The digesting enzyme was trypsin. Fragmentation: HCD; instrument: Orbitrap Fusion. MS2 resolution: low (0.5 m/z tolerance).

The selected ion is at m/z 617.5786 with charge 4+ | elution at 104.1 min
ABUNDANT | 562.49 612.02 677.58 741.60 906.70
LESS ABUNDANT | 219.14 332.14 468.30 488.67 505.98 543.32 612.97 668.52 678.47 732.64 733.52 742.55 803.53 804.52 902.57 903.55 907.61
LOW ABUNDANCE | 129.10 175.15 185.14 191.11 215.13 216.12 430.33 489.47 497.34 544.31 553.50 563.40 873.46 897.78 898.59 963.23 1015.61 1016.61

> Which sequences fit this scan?
LTTNILGGCIQMVLGQIEDHRR
Certainty: secure

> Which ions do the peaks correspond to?
677.58 y11++, 612.02 y10++, 906.70 y16++, 741.60 y12++, 562.49 y9++, 505.98 y8++, 543.32 b5, 468.30 y3, 668.52 y11-H2O++, 963.23 y17++, 175.15 y1, 430.33 b4, 873.46 b9, 544.31 b5 13C, 215.13 b2

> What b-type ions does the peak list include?
b2, b4, b5 and b9.

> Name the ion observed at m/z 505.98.
m/z 505.98 is y8++: the last 8 residues (GQIEDHRR), charge 2+.

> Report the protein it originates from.
Cullin-7 (Cul7, Q8VE73), residues 768 to 789.

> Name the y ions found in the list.
y1, y3, y8, y9, y10, y11, y12, y16 and y17.